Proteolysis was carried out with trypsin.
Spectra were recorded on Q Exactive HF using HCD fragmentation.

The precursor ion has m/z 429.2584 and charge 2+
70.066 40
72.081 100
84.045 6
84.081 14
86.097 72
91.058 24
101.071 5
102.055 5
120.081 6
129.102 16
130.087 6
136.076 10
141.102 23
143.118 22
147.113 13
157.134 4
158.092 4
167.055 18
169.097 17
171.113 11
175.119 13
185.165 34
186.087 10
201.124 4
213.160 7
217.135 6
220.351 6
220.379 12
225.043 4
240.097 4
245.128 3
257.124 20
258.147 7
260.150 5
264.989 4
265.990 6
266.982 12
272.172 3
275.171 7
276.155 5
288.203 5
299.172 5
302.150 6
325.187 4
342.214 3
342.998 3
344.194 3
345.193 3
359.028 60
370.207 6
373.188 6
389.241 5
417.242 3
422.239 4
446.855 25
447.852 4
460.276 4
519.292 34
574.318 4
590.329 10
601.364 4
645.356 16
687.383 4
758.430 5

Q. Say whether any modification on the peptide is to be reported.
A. No, nothing to report.

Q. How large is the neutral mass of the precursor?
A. 856.502 Da = 2 × (m/z − 1.00728).

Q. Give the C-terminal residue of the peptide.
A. Lysine, i.e. K.

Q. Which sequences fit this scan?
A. VLANALEK
Posterior probability: 99%

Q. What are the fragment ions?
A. 147.113 = y1 | 276.155 = y2 | 389.241 = y3 | 460.276 = y4 | 574.318 = y5 | 645.356 = y6 | 213.160 = b2 | 129.102 = y1-H2O | 130.087 = y1-NH3 | 258.147 = y2-H2O | 185.165 = a2 | 257.124 = internal-ANA | 299.172 = internal-LAN | 370.207 = internal-LANA | 72.081 = immonium V | 84.045 = immonium E-H2O | 84.081 = immonium K-NH3 | 86.097 = immonium L/I | 102.055 = immonium E

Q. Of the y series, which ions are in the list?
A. y1, y2, y3, y4, y5 and y6.